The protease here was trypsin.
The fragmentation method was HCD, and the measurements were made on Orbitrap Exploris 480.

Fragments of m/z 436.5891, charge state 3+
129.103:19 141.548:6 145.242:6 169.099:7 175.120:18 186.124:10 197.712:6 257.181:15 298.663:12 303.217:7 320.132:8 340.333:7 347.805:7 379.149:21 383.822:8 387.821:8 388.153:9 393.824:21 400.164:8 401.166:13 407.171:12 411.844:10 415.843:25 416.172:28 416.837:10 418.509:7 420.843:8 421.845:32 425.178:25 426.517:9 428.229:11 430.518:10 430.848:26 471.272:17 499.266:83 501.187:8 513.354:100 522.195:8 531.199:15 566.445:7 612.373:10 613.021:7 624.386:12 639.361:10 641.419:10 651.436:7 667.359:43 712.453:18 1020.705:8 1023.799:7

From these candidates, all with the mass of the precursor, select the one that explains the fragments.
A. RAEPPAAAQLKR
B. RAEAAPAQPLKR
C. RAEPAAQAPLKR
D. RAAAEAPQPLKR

Answer: B
Matches (b and y ions) = 2 for A, 10 for B, 6 for C and 7 for D.

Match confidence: 0.99
Fragment annotation:
169.099  int AP
175.120  y_1
257.181  y_4^2
298.663  b_6^2
303.217  y_2
428.229  b_4
471.272  a_5
499.266  b_5
513.354  y_4
624.386  y_5-17
639.361  a_7
641.419  y_5
667.359  b_7
712.453  y_6